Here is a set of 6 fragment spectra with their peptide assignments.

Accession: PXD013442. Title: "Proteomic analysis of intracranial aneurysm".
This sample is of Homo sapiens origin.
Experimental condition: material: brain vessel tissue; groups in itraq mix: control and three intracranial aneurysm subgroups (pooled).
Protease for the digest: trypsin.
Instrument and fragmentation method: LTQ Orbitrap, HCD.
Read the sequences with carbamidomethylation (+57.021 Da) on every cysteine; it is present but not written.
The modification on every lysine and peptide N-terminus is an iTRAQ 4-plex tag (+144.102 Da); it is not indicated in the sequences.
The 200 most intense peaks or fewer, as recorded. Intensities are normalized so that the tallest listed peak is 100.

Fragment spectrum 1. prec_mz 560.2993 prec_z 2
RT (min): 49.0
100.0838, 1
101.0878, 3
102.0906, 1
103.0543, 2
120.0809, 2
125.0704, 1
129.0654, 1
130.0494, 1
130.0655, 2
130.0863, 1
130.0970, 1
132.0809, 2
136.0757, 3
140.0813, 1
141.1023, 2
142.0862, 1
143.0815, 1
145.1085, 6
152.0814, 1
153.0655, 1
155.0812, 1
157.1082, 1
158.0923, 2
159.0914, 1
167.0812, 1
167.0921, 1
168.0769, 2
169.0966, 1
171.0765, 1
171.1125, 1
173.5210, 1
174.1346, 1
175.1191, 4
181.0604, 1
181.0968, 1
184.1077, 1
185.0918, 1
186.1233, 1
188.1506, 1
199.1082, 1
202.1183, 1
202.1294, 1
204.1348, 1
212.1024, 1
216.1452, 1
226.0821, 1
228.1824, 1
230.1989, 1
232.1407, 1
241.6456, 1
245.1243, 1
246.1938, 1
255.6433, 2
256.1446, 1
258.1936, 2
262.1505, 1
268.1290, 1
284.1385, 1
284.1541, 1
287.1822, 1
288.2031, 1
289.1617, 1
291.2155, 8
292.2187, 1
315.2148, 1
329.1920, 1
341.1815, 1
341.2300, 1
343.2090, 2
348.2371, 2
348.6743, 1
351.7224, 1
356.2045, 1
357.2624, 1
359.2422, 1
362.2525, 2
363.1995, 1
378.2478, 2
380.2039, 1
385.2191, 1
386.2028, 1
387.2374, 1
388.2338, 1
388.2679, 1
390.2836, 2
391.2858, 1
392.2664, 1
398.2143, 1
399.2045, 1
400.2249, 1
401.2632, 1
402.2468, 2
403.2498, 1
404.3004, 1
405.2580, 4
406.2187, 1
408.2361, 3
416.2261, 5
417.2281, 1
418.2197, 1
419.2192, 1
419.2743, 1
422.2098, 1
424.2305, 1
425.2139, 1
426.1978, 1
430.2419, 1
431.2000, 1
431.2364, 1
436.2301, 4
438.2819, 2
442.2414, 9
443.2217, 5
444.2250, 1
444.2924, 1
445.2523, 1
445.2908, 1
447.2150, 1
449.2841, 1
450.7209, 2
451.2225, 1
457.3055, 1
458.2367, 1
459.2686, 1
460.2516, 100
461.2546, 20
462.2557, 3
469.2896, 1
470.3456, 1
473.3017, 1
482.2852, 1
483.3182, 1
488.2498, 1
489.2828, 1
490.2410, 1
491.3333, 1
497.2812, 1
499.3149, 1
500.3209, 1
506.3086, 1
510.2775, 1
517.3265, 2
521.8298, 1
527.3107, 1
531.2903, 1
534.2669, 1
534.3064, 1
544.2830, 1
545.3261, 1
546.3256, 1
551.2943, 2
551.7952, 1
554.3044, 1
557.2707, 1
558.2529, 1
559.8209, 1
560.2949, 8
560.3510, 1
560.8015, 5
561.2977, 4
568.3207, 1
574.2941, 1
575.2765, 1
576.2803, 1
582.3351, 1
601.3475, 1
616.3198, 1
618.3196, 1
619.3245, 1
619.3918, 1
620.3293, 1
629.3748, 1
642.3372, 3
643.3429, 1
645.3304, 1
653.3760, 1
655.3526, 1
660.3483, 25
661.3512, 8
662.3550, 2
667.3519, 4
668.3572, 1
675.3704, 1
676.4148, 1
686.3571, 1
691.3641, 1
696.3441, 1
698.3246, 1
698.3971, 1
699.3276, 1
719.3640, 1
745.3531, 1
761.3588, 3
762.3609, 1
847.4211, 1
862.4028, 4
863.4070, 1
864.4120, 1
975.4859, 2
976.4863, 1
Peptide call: LTWDPTSR (99%)
Calculated monoisotopic mass: 1118.5842 Da
Backbone bonds with an ion: 7 of 7
Ion assignments: 145.1085 -> tag ion, 157.1082 -> y1-H2O, 158.0923 -> y1-NH3, 159.0914 -> imm. W, 171.1125 -> int. PT-CO, 175.1191 -> y1, 181.0968 -> int. PT-H2O, 199.1082 -> int. PT, 230.1989 -> a1, 245.1243 -> y2-NH3, 258.1936 -> b1, 262.1505 -> y2, 341.2300 -> b2-H2O, 359.2422 -> b2, 363.1995 -> y3, 442.2414 -> y4-H2O, 443.2217 -> y4-NH3, 444.2250 -> y4-NH3+i, 460.2516 -> y4, 461.2546 -> y4+i, 462.2557 -> y4+2i, 517.3265 -> a3, 527.3107 -> b3-H2O, 545.3261 -> b3, 546.3256 -> b3+i, 551.2943 -> parent-H2O²⁺, 551.7952 -> parent-H2O²⁺+i, 557.2707 -> y5-H2O, 558.2529 -> y5-NH3, 575.2765 -> y5, 576.2803 -> y5+i, 642.3372 -> b4-H2O, 643.3429 -> b4-H2O+i, 660.3483 -> b4, 661.3512 -> b4+i, 662.3550 -> b4+2i, 761.3588 -> y6, 762.3609 -> y6+i, 862.4028 -> y7, 863.4070 -> y7+i, 864.4120 -> y7+2i

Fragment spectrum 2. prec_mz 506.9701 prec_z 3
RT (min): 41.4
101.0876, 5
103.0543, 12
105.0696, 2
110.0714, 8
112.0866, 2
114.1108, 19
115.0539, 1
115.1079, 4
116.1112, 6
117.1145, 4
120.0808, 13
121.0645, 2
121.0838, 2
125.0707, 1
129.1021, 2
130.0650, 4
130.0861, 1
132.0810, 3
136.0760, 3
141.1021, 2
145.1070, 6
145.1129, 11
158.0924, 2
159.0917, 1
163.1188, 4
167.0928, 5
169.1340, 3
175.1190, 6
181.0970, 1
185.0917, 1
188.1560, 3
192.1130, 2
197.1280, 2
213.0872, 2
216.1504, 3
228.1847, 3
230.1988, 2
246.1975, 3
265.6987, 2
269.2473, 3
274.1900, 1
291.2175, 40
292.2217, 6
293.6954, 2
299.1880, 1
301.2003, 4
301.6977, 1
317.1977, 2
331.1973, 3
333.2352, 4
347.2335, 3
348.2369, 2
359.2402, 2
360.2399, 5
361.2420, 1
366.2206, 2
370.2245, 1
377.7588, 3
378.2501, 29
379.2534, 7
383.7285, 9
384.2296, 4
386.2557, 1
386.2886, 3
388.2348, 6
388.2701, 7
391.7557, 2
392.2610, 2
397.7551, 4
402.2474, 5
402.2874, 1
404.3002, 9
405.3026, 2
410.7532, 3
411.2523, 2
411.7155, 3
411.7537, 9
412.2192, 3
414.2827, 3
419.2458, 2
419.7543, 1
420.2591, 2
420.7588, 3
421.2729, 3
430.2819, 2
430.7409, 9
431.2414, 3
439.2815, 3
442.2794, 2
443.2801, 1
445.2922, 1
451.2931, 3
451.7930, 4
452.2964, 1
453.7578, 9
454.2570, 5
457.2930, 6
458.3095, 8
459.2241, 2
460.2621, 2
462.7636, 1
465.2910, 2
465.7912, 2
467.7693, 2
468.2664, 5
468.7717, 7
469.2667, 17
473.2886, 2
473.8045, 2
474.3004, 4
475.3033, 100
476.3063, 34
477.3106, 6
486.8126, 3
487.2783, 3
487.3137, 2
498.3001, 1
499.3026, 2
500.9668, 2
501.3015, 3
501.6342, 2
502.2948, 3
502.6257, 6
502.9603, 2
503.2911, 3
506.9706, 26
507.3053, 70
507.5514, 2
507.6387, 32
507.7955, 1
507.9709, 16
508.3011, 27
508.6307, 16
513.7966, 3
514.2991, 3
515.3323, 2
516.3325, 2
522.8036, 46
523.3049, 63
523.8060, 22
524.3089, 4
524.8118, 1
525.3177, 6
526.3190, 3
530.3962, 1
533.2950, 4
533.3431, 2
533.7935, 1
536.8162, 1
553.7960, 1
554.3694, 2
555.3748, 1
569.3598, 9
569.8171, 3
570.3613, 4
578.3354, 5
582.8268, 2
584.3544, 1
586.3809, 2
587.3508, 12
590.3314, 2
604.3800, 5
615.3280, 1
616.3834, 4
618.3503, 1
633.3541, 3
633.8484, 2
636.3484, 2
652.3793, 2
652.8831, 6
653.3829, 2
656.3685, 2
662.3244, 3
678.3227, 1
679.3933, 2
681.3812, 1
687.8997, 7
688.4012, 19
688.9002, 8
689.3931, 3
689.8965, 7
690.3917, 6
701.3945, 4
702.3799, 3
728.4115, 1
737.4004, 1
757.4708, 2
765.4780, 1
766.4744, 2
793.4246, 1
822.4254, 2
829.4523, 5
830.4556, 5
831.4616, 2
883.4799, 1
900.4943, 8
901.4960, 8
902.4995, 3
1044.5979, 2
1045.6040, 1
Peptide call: ATIRPVFDPSK (99%)
Calculated monoisotopic mass: 1517.8809 Da
Backbone bonds with an ion: 9 of 10
Ion assignments: 112.0866 -> imm. R-NH3, 114.1108 -> tag reporter, 115.1079 -> tag reporter, 116.1112 -> tag reporter, 117.1145 -> tag reporter, 120.0808 -> imm. F, 121.0838 -> imm. F+i, 188.1560 -> a1, 216.1504 -> b1, 274.1900 -> y1-NH3, 291.2175 -> y1, 292.2217 -> y1+i, 293.6954 -> b4²⁺, 299.1880 -> b2-H2O, 317.1977 -> b2, 360.2399 -> y2-H2O, 361.2420 -> y2-H2O+i, 378.2501 -> y2, 379.2534 -> y2+i, 391.7557 -> b6²⁺, 402.2874 -> a3, 430.2819 -> b3, 457.2930 -> y3-H2O, 459.2241 -> int. PVFD, 465.2910 -> b7²⁺, 465.7912 -> b7²⁺+i, 475.3033 -> y3, 476.3063 -> y3+i, 477.3106 -> y3+2i, 500.9668 -> parent-H2O³⁺, 501.3015 -> parent-NH3³⁺, 501.6342 -> parent-NH3³⁺+i, 506.9706 -> parent³⁺, 513.7966 -> b8-H2O²⁺, 514.2991 -> b8-H2O²⁺+i, 522.8036 -> b8²⁺, 569.3598 -> b4-NH3, 570.3613 -> b4-NH3+i, 586.3809 -> b4, 590.3314 -> y4, 652.3793 -> y10²⁺, 737.4004 -> y5, 765.4780 -> b6-NH3, 1044.5979 -> b8, 1045.6040 -> b8+i

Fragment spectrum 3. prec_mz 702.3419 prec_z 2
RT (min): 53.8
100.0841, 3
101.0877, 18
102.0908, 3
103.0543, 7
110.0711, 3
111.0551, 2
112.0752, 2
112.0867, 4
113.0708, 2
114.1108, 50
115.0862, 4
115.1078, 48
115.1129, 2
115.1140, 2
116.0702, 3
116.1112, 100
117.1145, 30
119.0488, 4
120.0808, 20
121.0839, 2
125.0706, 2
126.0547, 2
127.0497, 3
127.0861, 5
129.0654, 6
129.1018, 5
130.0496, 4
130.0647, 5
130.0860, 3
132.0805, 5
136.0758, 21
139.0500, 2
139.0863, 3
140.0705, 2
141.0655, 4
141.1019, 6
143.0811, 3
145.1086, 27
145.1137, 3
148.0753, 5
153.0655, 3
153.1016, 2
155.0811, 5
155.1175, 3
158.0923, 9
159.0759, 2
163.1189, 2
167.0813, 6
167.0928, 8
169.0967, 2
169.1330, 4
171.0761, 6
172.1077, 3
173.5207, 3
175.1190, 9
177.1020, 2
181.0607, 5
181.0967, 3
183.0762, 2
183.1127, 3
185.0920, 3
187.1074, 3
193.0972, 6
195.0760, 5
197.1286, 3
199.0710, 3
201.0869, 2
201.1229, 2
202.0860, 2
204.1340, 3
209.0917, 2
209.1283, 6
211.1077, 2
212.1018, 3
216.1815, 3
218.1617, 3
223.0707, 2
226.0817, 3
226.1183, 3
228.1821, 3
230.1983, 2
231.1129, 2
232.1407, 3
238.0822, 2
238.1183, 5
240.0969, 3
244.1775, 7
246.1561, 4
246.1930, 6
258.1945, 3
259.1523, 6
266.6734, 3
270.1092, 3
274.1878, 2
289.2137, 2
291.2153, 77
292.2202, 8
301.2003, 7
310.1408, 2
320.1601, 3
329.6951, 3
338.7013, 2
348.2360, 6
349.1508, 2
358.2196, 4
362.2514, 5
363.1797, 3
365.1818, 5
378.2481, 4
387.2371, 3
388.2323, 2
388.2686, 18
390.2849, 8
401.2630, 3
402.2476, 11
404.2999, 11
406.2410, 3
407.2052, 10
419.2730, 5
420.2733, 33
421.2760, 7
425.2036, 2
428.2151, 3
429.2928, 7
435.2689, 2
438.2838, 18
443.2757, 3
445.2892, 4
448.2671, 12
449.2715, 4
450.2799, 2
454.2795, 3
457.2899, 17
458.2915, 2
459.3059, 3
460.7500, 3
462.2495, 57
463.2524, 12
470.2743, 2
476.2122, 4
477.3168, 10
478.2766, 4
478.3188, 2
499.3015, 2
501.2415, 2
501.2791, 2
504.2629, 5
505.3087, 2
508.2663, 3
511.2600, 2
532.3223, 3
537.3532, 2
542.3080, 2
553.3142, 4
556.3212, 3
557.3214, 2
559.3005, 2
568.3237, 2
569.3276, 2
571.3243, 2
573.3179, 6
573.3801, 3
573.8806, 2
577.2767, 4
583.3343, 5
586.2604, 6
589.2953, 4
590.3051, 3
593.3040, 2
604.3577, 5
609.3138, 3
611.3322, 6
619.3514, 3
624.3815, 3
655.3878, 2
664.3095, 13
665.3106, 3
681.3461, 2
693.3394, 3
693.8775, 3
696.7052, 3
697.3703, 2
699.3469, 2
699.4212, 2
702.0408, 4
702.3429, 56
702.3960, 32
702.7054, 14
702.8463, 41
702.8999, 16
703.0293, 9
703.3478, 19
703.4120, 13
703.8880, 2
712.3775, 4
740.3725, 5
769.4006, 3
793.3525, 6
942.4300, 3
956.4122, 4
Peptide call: VGFYESDVMGR (99%)
Calculated monoisotopic mass: 1402.6673 Da
Backbone bonds with an ion: 10 of 10
Ion assignments: 112.0867 -> imm. R-NH3, 114.1108 -> tag reporter, 115.1078 -> tag reporter, 115.1129 -> tag reporter, 115.1140 -> tag reporter, 116.1112 -> tag reporter, 117.1145 -> tag reporter, 120.0808 -> imm. F, 121.0839 -> imm. F+i, 136.0758 -> imm. Y, 145.1086 -> tag ion, 158.0923 -> y1-NH3, 175.1190 -> y1, 216.1815 -> a1, 232.1407 -> y2, 244.1775 -> b1, 301.2003 -> b2, 363.1797 -> y3, 420.2733 -> a3, 421.2760 -> a3+i, 448.2671 -> b3, 449.2715 -> b3+i, 462.2495 -> y4, 463.2524 -> y4+i, 577.2767 -> y5, 583.3343 -> a4, 611.3322 -> b4, 664.3095 -> y6, 665.3106 -> y6+i, 693.3394 -> parent-H2O²⁺, 702.3429 -> parent²⁺, 702.8463 -> parent²⁺+i, 703.3478 -> parent²⁺+2i, 712.3775 -> a5, 740.3725 -> b5, 793.3525 -> y7, 942.4300 -> b7, 956.4122 -> y8

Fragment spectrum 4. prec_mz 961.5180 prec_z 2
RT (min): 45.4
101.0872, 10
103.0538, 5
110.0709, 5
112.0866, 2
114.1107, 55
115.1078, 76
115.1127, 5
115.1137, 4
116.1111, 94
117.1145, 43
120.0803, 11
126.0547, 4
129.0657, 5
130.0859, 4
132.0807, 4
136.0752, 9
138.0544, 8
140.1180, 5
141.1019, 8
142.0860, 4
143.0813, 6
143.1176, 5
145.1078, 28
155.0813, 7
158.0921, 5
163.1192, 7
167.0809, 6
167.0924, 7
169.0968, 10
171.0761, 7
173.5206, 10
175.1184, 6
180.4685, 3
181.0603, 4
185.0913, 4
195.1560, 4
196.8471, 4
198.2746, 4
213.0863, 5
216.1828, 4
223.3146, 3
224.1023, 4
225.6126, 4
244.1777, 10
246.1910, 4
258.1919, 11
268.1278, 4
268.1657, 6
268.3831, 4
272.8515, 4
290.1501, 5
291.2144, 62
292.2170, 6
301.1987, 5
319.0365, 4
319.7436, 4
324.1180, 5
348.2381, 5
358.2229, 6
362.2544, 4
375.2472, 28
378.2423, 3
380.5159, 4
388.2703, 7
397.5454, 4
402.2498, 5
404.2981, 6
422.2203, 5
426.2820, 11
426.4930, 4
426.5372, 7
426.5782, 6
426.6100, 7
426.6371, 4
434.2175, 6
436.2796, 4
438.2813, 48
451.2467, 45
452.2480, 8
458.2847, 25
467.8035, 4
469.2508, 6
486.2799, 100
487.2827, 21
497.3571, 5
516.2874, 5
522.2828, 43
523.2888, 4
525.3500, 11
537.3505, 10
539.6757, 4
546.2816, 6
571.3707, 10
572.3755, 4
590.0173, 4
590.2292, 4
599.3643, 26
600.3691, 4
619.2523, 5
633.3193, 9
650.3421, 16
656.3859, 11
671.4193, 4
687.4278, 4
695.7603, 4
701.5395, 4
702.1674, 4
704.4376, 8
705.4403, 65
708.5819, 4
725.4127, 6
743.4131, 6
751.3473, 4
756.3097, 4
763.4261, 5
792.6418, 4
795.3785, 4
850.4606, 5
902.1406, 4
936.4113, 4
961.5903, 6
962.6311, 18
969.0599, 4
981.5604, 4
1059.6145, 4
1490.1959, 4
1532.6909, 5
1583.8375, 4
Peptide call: VNQIGSVTESLQACK (99%)
Calculated monoisotopic mass: 1921.0182 Da
Backbone bonds with an ion: 12 of 14
Ion assignments: 114.1107 -> tag reporter, 115.1078 -> tag reporter, 115.1127 -> tag reporter, 115.1137 -> tag reporter, 116.1111 -> tag reporter, 117.1145 -> tag reporter, 145.1078 -> tag ion, 216.1828 -> a1, 244.1777 -> b1, 291.2144 -> y1, 292.2170 -> y1+i, 358.2229 -> b2, 434.2175 -> y2-NH3, 451.2467 -> y2, 452.2480 -> y2+i, 458.2847 -> a3, 469.2508 -> b3-NH3, 486.2799 -> b3, 487.2827 -> b3+i, 522.2828 -> y3, 523.2888 -> y3+i, 571.3707 -> a4, 572.3755 -> a4+i, 599.3643 -> b4, 600.3691 -> b4+i, 633.3193 -> y4-NH3, 650.3421 -> y4, 656.3859 -> b5, 725.4127 -> b6-H2O, 743.4131 -> b6, 763.4261 -> y5, 850.4606 -> y6

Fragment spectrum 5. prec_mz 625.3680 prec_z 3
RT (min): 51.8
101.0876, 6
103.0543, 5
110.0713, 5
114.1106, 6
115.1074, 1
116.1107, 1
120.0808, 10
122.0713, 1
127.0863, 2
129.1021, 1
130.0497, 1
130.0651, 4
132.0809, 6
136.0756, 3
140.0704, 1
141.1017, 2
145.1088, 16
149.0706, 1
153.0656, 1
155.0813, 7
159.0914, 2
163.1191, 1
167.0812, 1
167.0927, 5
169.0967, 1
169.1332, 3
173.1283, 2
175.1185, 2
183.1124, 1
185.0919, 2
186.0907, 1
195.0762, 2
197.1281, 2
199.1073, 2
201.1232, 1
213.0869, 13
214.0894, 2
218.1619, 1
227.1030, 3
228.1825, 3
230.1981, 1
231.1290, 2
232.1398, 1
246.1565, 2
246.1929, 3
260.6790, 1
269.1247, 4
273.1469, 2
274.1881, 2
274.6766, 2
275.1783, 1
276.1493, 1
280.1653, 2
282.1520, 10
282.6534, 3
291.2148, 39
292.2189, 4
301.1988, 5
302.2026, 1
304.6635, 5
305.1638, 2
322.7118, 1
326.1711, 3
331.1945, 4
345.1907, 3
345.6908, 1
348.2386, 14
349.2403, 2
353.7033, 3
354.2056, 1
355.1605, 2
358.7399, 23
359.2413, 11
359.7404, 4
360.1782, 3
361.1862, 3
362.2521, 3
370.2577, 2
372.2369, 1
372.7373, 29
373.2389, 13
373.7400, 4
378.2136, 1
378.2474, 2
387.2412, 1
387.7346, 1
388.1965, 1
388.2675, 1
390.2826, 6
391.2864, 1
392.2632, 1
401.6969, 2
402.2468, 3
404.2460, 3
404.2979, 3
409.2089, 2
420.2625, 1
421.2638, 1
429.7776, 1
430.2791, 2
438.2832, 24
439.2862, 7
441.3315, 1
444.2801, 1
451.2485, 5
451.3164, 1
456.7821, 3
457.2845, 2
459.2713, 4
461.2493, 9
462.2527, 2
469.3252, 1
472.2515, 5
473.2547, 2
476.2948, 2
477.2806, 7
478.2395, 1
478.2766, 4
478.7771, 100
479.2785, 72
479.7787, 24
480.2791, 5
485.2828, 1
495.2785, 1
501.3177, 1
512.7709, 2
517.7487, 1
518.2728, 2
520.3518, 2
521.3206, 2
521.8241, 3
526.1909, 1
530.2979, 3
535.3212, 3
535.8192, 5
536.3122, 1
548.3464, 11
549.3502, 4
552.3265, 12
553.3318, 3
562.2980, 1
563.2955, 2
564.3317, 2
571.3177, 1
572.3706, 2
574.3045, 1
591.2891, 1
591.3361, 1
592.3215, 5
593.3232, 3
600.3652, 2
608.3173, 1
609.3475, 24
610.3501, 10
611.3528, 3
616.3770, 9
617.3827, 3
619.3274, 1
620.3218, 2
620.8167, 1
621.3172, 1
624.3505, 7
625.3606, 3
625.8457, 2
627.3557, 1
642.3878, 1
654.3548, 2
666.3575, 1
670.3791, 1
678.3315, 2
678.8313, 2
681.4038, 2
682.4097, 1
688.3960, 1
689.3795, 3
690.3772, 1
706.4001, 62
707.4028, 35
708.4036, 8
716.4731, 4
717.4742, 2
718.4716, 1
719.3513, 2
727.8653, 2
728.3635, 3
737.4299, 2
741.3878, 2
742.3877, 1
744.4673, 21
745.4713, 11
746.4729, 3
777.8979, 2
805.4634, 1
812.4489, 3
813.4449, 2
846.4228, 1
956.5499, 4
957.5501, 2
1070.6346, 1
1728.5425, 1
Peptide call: MKPVPDLVPGNFK (99%)
Calculated monoisotopic mass: 1873.0861 Da
Backbone bonds with an ion: 10 of 12
Ion assignments: 114.1106 -> tag reporter, 115.1074 -> tag reporter, 116.1107 -> tag reporter, 120.0808 -> imm. F, 127.0863 -> int. PG-CO, 145.1088 -> tag ion, 155.0813 -> int. PG, 169.1332 -> int. PV-CO, 185.0919 -> int. PD-CO, 197.1281 -> int. PV, 213.0869 -> int. PD, 214.0894 -> int. PD+i, 269.1247 -> int. PGN, 274.1881 -> y1-NH3, 274.6766 -> b2²⁺, 275.1783 -> b2²⁺+i, 276.1493 -> b1, 291.2148 -> y1, 292.2189 -> y1+i, 326.1711 -> int. PDL, 345.1907 -> y5-NH3²⁺, 345.6908 -> y5-NH3²⁺+i, 353.7033 -> y5²⁺, 354.2056 -> y5²⁺+i, 370.2577 -> int. KP, 372.7373 -> b4²⁺, 373.2389 -> b4²⁺+i, 373.7400 -> b4²⁺+2i, 409.2089 -> int. PVPD, 438.2832 -> y2, 439.2862 -> y2+i, 469.3252 -> int. KPV, 478.7771 -> b6²⁺, 479.2785 -> b6²⁺+i, 479.7787 -> b6²⁺+2i, 480.2791 -> b6²⁺+3i, 520.3518 -> a2, 535.3212 -> b7²⁺, 548.3464 -> b2, 549.3502 -> b2+i, 552.3265 -> y3, 553.3318 -> y3+i, 591.3361 -> y4-H2O, 592.3215 -> y4-NH3, 593.3232 -> y4-NH3+i, 609.3475 -> y4, 610.3501 -> y4+i, 611.3528 -> y4+2i, 689.3795 -> y5-NH3, 690.3772 -> y5-NH3+i, 706.4001 -> y5, 707.4028 -> y5+i, 708.4036 -> y5+2i, 716.4731 -> a4, 717.4742 -> a4+i, 718.4716 -> a4+2i, 744.4673 -> b4, 745.4713 -> b4+i, 746.4729 -> b4+2i, 805.4634 -> y6, 956.5499 -> b6, 957.5501 -> b6+i

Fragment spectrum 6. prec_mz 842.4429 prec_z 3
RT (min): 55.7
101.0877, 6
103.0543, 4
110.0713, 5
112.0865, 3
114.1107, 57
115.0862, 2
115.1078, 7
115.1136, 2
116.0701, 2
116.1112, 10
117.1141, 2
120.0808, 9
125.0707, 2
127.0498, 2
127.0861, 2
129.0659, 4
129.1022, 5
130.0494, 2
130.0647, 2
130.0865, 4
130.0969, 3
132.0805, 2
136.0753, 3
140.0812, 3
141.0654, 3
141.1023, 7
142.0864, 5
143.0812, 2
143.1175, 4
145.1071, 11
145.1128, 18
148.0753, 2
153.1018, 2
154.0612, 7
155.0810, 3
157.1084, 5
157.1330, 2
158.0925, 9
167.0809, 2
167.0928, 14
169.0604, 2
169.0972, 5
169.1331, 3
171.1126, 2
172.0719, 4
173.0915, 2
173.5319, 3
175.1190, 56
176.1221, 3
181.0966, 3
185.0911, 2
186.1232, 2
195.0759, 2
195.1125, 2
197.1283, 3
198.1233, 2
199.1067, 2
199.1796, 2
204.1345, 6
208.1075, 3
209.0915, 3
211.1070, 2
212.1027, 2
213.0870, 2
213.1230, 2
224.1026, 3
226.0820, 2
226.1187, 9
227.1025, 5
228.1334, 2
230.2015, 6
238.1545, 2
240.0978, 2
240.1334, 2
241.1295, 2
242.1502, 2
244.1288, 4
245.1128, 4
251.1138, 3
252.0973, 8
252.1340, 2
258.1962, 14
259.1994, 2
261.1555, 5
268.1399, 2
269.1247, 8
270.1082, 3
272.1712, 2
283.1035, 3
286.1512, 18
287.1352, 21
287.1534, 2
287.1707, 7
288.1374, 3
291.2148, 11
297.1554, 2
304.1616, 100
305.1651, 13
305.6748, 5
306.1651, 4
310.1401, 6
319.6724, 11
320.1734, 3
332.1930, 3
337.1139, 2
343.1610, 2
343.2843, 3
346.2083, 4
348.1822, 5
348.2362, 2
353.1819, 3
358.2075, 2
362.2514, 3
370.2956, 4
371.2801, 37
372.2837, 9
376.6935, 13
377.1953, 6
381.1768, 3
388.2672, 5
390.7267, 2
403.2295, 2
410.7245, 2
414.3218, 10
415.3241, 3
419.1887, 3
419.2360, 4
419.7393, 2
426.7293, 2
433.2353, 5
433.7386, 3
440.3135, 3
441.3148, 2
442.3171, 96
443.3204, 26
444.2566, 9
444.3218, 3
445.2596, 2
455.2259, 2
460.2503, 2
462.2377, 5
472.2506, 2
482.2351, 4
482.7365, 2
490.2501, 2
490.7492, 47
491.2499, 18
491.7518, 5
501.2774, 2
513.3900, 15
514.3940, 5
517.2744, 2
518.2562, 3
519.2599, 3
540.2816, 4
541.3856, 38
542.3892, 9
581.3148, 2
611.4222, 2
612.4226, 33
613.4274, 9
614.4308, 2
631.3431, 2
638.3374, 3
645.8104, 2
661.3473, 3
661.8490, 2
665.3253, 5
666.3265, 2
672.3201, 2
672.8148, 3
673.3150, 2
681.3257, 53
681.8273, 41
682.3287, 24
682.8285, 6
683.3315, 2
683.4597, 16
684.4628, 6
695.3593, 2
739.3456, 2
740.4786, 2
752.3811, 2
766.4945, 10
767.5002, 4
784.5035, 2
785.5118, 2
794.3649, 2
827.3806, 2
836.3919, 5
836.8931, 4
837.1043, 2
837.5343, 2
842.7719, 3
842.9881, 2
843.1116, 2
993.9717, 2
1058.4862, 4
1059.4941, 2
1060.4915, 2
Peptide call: LLAVAATAPPDAPNREEVFDER (99%)
Calculated monoisotopic mass: 2524.3044 Da
Backbone bonds with an ion: 14 of 21
Ion assignments: 112.0865 -> imm. R-NH3, 114.1107 -> tag reporter, 115.0862 -> int. AA-CO, 115.1078 -> tag reporter, 115.1136 -> tag reporter, 116.1112 -> tag reporter, 117.1141 -> tag reporter, 120.0808 -> imm. F, 141.1023 -> int. AP-CO, 143.0812 -> int. AA, 143.1175 -> int. AV-CO, 155.0810 -> int. AT-H2O, 157.1084 -> y1-H2O, 158.0925 -> y1-NH3, 169.0972 -> int. AP, 171.1126 -> int. AV, 173.0915 -> int. AT, 175.1190 -> y1, 176.1221 -> y1+i, 185.0911 -> int. PD-CO, 195.1125 -> int. PP, 212.1027 -> int. PN, 213.0870 -> int. PD, 226.1187 -> int. AAT-H2O, 230.2015 -> a1, 242.1502 -> int. AVA, 244.1288 -> int. AAT, 258.1962 -> b1, 259.1994 -> b1+i, 286.1512 -> y2-H2O, 287.1352 -> y2-NH3, 287.1534 -> y2-H2O+i, 288.1374 -> y2-NH3+i, 304.1616 -> y2, 305.1651 -> y2+i, 306.1651 -> y2+2i, 310.1401 -> int. PPD, 343.2843 -> a2, 371.2801 -> b2, 372.2837 -> b2+i, 381.1768 -> int. APPD, 414.3218 -> a3, 415.3241 -> a3+i, 419.1887 -> y3, 442.3171 -> b3, 443.3204 -> b3+i, 444.3218 -> b3+2i, 513.3900 -> a4, 514.3940 -> a4+i, 541.3856 -> b4, 542.3892 -> b4+i, 612.4226 -> b5, 613.4274 -> b5+i, 614.4308 -> b5+2i, 645.8104 -> y10²⁺, 665.3253 -> y5, 666.3265 -> y5+i, 672.3201 -> y11-H2O²⁺, 672.8148 -> y11-NH3²⁺, 673.3150 -> y11-NH3²⁺+i, 681.3257 -> y11²⁺, 681.8273 -> y11²⁺+i, 682.3287 -> y11²⁺+2i, 682.8285 -> y11²⁺+3i, 683.4597 -> b6, 684.4628 -> b6+i, 766.4945 -> b7-H2O, 767.5002 -> b7-H2O+i, 784.5035 -> b7, 785.5118 -> b7+i, 794.3649 -> y6, 827.3806 -> y14-NH3²⁺, 837.5343 -> b8-H2O